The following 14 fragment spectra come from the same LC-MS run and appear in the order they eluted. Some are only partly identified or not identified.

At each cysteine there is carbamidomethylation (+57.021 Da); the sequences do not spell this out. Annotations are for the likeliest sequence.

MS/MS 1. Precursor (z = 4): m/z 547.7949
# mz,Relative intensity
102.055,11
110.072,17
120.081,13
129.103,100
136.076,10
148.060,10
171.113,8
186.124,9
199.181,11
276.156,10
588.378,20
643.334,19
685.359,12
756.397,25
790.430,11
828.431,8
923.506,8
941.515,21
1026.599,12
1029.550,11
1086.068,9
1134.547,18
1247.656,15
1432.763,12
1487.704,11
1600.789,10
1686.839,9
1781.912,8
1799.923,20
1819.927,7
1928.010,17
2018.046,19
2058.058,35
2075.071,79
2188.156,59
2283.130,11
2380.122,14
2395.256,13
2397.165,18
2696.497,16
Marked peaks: 102.055 (E immonium), 148.060 (y(1)), 171.113 (b(2)), 186.124 (int(GK)), 276.156 (y(2)), 756.397 (b(7)), 790.430 (y(7)), 923.506 (b(9)-H2O), 941.515 (b(9)), 1247.656 (y(11)), 1432.763 (y(13)), 1600.789 (b(15)), 1781.912 (b(17)-H2O), 1799.923 (b(17)), 2018.046 (y(18)), 2058.058 (y(19)-NH3), 2075.071 (y(19)), 2188.156 (precursor)
Match: LGNIRSDGKISEQSDAKLKE (very high, 99%)
PTMs: none
Formula: C91H158N28O34
Backbone bonds with an ion: 9 of 19
Organism: Mus musculus
Observed mass: 2187.150 Da

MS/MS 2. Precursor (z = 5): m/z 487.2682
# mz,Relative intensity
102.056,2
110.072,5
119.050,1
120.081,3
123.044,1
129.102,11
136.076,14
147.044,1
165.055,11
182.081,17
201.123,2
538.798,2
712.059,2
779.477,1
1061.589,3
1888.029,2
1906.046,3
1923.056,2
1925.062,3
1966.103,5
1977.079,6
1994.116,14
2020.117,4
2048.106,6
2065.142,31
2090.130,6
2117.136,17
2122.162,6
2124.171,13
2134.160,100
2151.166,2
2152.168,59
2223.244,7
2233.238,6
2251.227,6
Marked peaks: 136.076 (Y immonium), 182.081 (y(1)), 201.123 (int(SL)), 1906.046 (b(18)-NH3), 1923.056 (b(18)), 1966.103 (a(19)), 1977.079 (b(19)-NH3), 1994.116 (b(19)), 2048.106 (b(20)-NH3), 2065.142 (b(20)), 2124.171 (a(21)), 2134.160 (b(21)-H2O), 2152.168 (b(21)), 2223.244 (a(22)), 2233.238 (b(22)-H2O), 2251.227 (b(22))
Match: RSLGSVRTPSQRVRPASSAASVY (low, 60%)
Observed mass: 2431.305 Da

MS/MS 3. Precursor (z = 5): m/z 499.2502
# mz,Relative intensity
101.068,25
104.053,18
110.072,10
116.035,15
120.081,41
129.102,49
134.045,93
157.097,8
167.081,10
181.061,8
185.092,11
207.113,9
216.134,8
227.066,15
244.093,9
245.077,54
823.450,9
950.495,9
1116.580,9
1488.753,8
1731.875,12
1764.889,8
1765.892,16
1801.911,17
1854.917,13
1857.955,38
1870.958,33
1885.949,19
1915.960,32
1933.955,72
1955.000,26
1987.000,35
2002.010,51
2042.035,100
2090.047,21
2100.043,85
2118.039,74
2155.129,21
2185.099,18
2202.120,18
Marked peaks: 104.053 (M immonium), 110.072 (H immonium), 116.035 (y(1)-H2O), 120.081 (F immonium), 134.045 (y(1)), 157.097 (int(PS-CO)), 167.081 (int(PS-H2O)), 185.092 (int(PS)), 207.113 (a(2)), 216.134 (int(SK)), 244.093 (y(2)-H2O), 245.077 (y(2)-NH3), 1488.753 (b(12)), 1731.875 (b(14)), 1933.955 (b(16)), 2090.047 (a(18)), 2100.043 (b(18)-H2O), 2118.039 (b(18))
Match: FSKKSCIVHRMNKDAMPSLQD (high, 90%)
PTMs: only the fixed ones
Formula: C105H174N32O32S3
Backbone bonds with an ion: 5 of 20
Organism: Mus musculus
Observed mass: 2491.215 Da

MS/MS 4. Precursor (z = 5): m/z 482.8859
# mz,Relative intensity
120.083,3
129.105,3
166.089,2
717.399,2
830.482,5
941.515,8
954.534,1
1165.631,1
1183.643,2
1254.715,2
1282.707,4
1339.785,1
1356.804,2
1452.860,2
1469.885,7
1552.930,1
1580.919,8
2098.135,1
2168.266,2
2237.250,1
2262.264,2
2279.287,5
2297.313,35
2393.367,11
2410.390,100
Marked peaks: 830.482 (y(6)), 941.515 (b(8)), 1339.785 (y(10)-NH3), 1356.804 (y(10)), 1452.860 (y(11)-NH3), 1469.885 (y(11)), 1552.930 (a(13)), 1580.919 (b(13)), 2262.264 (b(18)-NH3), 2279.287 (b(18)), 2297.313 (y(18)), 2410.390 (precursor)
Match: IRTLREGDLKRLEKRREEL (high, 90%)
PTMs: none
Formula: C102H184N36O31
Backbone bonds with an ion: 5 of 18
Organism: Mus musculus
Observed mass: 2409.393 Da

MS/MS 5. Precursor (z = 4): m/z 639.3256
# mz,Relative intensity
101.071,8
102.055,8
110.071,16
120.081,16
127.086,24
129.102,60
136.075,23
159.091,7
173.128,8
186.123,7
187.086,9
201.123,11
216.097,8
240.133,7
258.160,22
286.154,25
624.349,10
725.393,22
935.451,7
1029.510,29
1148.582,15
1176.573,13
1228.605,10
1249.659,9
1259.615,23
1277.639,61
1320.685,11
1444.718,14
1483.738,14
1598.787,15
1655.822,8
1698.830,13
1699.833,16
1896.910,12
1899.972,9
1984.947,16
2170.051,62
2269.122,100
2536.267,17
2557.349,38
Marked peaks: 101.071 (Q immonium), 102.055 (E immonium), 136.075 (Y immonium), 159.091 (W immonium), 186.123 (int(GK)), 216.097 (int(SQ)), 258.160 (a(2)), 286.154 (b(2)), 624.349 (y(5)), 725.393 (y(6)), 935.451 (y(16)(2+)), 1029.510 (b(9)), 1277.639 (precursor(2+)), 1984.947 (y(17)), 2170.051 (y(19)), 2269.122 (y(20))
Match: VWVGKDSQEEEKTEALTSAKRY (high, 90%)
PTMs: none
Formula: C111H176N30O39
Backbone bonds with an ion: 7 of 21
Observed mass: 2553.273 Da

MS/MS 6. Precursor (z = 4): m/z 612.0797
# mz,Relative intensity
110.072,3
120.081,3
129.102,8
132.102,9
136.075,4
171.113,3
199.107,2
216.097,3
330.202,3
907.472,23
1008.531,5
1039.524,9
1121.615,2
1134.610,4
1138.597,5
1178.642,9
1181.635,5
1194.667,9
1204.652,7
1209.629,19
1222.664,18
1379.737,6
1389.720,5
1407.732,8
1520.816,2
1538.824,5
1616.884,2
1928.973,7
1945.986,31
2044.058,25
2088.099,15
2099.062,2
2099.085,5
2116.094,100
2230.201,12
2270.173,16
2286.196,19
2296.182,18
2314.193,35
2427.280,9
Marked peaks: 110.072 (H immonium), 132.102 (y(1)), 171.113 (int(GL)), 199.107 (int(PT)), 216.097 (b(2)), 330.202 (y(3)), 907.472 (b(8)), 1134.610 (b(10)), 1520.816 (y(14)-H2O), 1538.824 (y(14)), 1928.973 (b(17)-NH3), 1945.986 (b(17)), 2088.099 (a(19)), 2099.085 (b(19)-NH3), 2116.094 (b(19)), 2230.201 (y(20)), 2286.196 (a(21)), 2296.182 (b(21)-H2O), 2314.193 (b(21))
Match: SQLHRGLDARPEVTRNDVAPTL (high, 90%)
PTMs: none
Formula: C103H173N35O34
Backbone bonds with an ion: 6 of 21
Organism: Mus musculus
Observed mass: 2444.290 Da

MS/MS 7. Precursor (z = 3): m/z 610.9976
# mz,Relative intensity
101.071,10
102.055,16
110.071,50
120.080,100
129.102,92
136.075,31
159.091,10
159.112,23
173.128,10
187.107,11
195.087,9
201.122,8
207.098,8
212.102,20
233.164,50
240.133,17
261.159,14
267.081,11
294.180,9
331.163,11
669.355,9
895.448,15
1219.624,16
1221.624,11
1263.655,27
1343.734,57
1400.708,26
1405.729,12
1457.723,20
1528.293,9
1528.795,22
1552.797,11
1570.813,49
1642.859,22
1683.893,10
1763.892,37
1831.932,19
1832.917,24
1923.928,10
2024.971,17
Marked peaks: 101.071 (Q immonium), 102.055 (E immonium), 110.071 (H immonium), 120.080 (F immonium), 195.087 (int(GH)), 233.164 (a(2)), 261.159 (b(2)), 294.180 (y(2)), 895.448 (y(7)), 1263.655 (y(11)), 1400.708 (y(12)), 1457.723 (y(13)), 1552.797 (y(14)-H2O), 1570.813 (y(14)), 1683.893 (y(15))
Match: FILGHGPLTSEQKEKF (high, 90%)
PTMs: none
Formula: C85H131N21O24
Backbone bonds with an ion: 7 of 15
Organism: Mus musculus
Observed mass: 1829.971 Da

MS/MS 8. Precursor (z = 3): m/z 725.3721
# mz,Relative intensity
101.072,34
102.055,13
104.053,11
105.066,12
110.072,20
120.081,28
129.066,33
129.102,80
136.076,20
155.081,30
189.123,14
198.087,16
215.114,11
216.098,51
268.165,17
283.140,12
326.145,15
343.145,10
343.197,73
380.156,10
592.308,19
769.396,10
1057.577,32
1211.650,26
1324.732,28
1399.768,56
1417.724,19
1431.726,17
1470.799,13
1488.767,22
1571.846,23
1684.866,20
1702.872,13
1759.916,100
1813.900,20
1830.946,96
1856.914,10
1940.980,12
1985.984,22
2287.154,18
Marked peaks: 101.072 (a(2)), 102.055 (E immonium), 104.053 (M immonium), 120.081 (F immonium), 129.066 (b(2)), 155.081 (int(PG)), 189.123 (y(2)), 198.087 (b(3)-H2O), 216.098 (b(3)), 268.165 (int(PGL)), 326.145 (b(4)-H2O), 343.197 (y(4)), 769.396 (b(16)-H2O(2+)), 1399.768 (y(13)), 1470.799 (y(14)), 1571.846 (y(15)), 1684.866 (b(17)-H2O), 1702.872 (b(17)), 1759.916 (y(17)), 1813.900 (b(18)-H2O), 1830.946 (y(18)), 1985.984 (b(20))
Match: GASQAGMTAPGTKRQIFEPGLG (high, 90%)
PTMs: none
Formula: C93H152N28O30S
Backbone bonds with an ion: 10 of 21
Organism: Mus musculus
Observed mass: 2173.094 Da

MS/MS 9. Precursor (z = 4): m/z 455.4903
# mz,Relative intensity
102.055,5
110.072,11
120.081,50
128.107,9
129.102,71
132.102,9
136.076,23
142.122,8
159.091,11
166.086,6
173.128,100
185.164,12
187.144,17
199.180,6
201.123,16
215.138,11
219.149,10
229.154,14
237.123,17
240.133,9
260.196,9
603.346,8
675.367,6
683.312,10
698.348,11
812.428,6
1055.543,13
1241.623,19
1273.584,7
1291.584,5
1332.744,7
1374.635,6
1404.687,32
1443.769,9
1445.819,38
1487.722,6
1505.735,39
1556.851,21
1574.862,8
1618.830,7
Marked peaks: 102.055 (E immonium), 110.072 (H immonium), 132.102 (y(1)), 136.076 (Y immonium), 159.091 (W immonium), 173.128 (a(2)), 187.144 (int(IT-CO)), 201.123 (b(2)), 215.138 (int(IT)), 260.196 (y(2)), 675.367 (y(7)), 812.428 (y(8)), 1055.543 (y(10)), 1241.623 (y(11)), 1404.687 (y(12)), 1487.722 (y(13)-H2O), 1505.735 (y(13)), 1618.830 (y(14))
Match: SIITYWKDHGAASEKL (very high, 99%)
PTMs: none
Formula: C83H127N21O25
Backbone bonds with an ion: 9 of 15
Organism: Mus musculus
Observed mass: 1817.932 Da

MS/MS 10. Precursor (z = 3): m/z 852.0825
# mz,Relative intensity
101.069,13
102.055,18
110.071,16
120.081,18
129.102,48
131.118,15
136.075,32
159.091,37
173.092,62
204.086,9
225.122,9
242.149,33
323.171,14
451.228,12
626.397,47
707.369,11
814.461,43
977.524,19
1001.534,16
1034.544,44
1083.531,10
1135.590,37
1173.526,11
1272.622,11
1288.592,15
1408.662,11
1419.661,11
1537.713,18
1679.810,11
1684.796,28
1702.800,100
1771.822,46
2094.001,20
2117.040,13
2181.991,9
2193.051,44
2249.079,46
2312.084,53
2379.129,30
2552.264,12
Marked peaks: 136.075 (Y immonium), 225.122 (b(2)-NH3), 242.149 (b(2)), 626.397 (y(5)), 814.461 (y(7)), 977.524 (y(8)), 1034.544 (y(9)), 1083.531 (y(21)(2+)), 1135.590 (y(10)), 1288.592 (b(13)), 2181.991 (b(21)), 2249.079 (y(22)-CH4SO)
Match: LQM(ox)GTNRGASQAGMTGYGMPRQIL (high, 85%)
PTMs: oxidation on M3
Formula: C105H176N34O34S3
Backbone bonds with an ion: 9 of 23
Organism: Mus musculus
Observed mass: 2553.226 Da

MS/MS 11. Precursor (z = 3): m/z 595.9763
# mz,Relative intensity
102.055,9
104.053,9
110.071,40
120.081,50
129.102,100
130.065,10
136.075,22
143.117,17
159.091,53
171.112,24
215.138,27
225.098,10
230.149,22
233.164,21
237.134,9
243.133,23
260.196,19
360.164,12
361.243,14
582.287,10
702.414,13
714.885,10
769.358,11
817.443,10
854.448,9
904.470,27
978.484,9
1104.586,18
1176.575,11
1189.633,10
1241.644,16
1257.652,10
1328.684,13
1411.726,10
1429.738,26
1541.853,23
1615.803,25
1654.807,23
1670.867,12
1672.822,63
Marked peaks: 110.071 (H immonium), 143.117 (a(2)), 159.091 (W immonium), 171.112 (b(2)), 215.138 (int(LT)), 225.098 (int(SH)), 230.149 (int(TK)), 260.196 (y(2)), 361.243 (y(3)), 702.414 (y(7)), 769.358 (b(7)), 817.443 (y(8)), 904.470 (y(9)), 1104.586 (y(11)), 1241.644 (y(12)), 1328.684 (y(13)), 1411.726 (y(14)-H2O), 1429.738 (y(14)), 1615.803 (y(15)), 1654.807 (b(16)), 1672.822 (y(16))
Match: LGWTSHSISDGNGLTKL (very high, 99%)
PTMs: none
Formula: C78H124N22O26
Backbone bonds with an ion: 13 of 16
Organism: Mus musculus
Observed mass: 1784.907 Da

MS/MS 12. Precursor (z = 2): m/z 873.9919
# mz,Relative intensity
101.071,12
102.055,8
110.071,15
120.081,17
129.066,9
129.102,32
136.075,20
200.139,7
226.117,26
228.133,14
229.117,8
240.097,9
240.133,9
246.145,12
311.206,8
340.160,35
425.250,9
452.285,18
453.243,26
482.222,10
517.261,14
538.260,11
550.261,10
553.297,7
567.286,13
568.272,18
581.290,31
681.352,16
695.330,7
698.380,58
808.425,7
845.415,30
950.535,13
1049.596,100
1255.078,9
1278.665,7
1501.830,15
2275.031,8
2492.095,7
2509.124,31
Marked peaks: 101.071 (Q immonium), 102.055 (E immonium), 228.133 (y(2)-H2O), 229.117 (y(2)-NH3), 246.145 (y(2)), 340.160 (int(PQN)), 452.285 (b(4)-NH3), 453.243 (int(PQNL)), 482.222 (int(PPSEA)), 567.286 (int(PQNLN)), 581.290 (int(PPSEAV)), 681.352 (y(6)-NH3), 698.380 (y(6)), 950.535 (b(9)), 1049.596 (b(10)), 1278.665 (y(12)), 1501.830 (b(14))
Match: KILNPPSEAVPQNLNL (high, 90%)
PTMs: none
Formula: C78H131N21O24
Backbone bonds with an ion: 4 of 15
Organism: Mus musculus
Observed mass: 1745.969 Da

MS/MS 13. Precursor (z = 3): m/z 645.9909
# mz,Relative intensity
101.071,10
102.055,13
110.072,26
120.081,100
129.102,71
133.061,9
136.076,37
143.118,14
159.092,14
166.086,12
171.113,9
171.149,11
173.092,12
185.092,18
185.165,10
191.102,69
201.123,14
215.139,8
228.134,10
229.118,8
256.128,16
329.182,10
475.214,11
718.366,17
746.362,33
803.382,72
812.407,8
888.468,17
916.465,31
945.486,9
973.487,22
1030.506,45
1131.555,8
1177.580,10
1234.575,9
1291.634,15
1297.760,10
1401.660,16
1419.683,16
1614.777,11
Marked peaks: 120.081 (F immonium), 143.118 (int(GL-CO)), 171.113 (int(GL)), 173.092 (y(2)-H2O), 191.102 (y(2)), 215.139 (int(IT)), 228.134 (int(GLG)), 329.182 (int(GGIT)), 718.366 (a(8)), 746.362 (b(8)), 803.382 (b(9)), 888.468 (a(10)), 916.465 (b(10)), 945.486 (y(12)-H2O), 973.487 (b(11)), 1030.506 (b(12)), 1177.580 (b(13)), 1291.634 (b(15)), 1401.660 (b(17)-H2O), 1419.683 (b(17)), 1614.777 (b(20)-H2O)
Match: RGSMGTGVGLGGFGGAGVGGITA (high, 90%)
PTMs: none
Formula: C81H134N26O27S
Backbone bonds with an ion: 9 of 22
Organism: Mus musculus
Observed mass: 1934.951 Da

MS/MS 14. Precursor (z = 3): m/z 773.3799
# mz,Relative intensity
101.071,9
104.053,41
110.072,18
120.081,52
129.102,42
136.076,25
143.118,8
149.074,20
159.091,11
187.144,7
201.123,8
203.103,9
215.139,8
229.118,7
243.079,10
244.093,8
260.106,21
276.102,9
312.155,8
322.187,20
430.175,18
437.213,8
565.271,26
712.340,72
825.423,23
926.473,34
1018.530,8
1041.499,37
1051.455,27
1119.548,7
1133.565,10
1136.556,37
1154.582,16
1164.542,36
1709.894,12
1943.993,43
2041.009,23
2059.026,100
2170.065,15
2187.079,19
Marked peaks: 101.071 (Q immonium), 104.053 (M immonium), 120.081 (F immonium), 187.144 (int(TL-CO)), 201.123 (int(ID-CO)), 215.139 (int(TL)), 229.118 (int(ID)), 243.079 (b(2)-NH3), 244.093 (int(QD)), 260.106 (b(2)), 322.187 (y(2)), 437.213 (y(3)), 565.271 (y(4)), 712.340 (y(5)), 825.423 (y(6)), 926.473 (y(7)), 1041.499 (y(8)), 1051.455 (b(10)), 1136.556 (a(11)), 1154.582 (y(9)), 1164.542 (b(11)), 1709.894 (y(15)), 1943.993 (y(17)), 2041.009 (y(18)-H2O), 2059.026 (y(18)), 2170.065 (y(19)-NH3), 2187.079 (y(19))
Match: MQDSFARASGIIDTLFQDRF (very high, 99%)
PTMs: none
Formula: C102H156N28O32S
Backbone bonds with an ion: 13 of 19
Organism: Mus musculus
Observed mass: 2317.118 Da

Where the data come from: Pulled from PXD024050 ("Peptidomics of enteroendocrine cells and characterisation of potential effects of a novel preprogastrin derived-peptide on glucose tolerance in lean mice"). Material from Mus musculus was analysed. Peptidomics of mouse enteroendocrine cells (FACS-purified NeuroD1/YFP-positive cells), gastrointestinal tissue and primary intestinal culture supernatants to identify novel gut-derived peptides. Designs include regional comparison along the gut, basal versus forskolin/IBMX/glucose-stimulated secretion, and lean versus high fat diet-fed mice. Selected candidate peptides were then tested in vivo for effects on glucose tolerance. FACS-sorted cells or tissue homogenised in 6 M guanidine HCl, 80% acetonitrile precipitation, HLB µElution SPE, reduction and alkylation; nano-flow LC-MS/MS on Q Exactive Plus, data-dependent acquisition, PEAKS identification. Proteolytic digestion was not part of the sample preparation.